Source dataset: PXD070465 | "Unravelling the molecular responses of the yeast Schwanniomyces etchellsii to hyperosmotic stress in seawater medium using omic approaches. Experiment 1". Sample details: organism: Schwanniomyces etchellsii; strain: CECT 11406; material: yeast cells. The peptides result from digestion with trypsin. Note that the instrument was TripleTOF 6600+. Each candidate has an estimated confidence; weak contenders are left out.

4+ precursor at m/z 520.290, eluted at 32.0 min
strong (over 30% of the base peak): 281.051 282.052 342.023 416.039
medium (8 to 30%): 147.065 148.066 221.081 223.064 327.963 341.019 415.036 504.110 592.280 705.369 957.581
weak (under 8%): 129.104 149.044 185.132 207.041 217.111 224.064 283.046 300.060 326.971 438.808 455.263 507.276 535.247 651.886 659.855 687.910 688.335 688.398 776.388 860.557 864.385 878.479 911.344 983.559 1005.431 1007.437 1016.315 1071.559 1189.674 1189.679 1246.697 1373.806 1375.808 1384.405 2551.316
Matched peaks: y8 = 957.581, y10 +TM = 1189.674, y11++ +I = 651.886, y12 +A = 1373.806, b5 = 535.247, b6 +G = 592.280, b7 +L = 705.369, b8 +A = 776.388, y1-H2O = 129.104, b7-NH3 = 688.335
Possible identities:
1. KSDFGGLAITMPLKLDIMK	90%
PTMs: none; Explained intensity: 12%; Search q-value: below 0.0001; Order taken from the database: K1-G5, T10-M11, P12-K19